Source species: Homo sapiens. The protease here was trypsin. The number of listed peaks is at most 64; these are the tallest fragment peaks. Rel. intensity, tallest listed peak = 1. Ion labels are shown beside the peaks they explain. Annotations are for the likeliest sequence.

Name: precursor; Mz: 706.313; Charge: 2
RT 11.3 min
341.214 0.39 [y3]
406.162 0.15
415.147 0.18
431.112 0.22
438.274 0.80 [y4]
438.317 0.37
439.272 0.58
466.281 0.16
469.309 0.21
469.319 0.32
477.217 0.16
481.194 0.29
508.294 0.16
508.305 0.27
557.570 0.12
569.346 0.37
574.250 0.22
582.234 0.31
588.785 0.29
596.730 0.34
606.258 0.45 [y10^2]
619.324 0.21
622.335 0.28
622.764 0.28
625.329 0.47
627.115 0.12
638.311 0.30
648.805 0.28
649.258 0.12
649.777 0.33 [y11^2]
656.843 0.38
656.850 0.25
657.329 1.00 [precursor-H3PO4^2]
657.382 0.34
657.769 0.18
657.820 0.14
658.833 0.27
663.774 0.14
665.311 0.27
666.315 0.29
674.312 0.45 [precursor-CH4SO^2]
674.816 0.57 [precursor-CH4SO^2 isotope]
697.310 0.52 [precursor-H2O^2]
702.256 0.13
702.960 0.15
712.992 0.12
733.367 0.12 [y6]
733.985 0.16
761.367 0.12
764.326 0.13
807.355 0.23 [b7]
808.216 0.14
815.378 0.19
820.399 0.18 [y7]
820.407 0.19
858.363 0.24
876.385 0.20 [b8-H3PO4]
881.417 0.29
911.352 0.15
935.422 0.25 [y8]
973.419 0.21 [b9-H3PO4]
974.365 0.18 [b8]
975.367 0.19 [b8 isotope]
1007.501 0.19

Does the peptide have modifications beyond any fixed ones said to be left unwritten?
Yes. On the peptide: oxidation on M3 and phosphorylation on S8.

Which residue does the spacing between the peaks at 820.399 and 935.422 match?
Taking the difference yields 115.023, in agreement with aspartate (D), residue mass 115.027.

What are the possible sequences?
LSM[+15.9949]EDSKS[+79.9663]PPPK [0.95]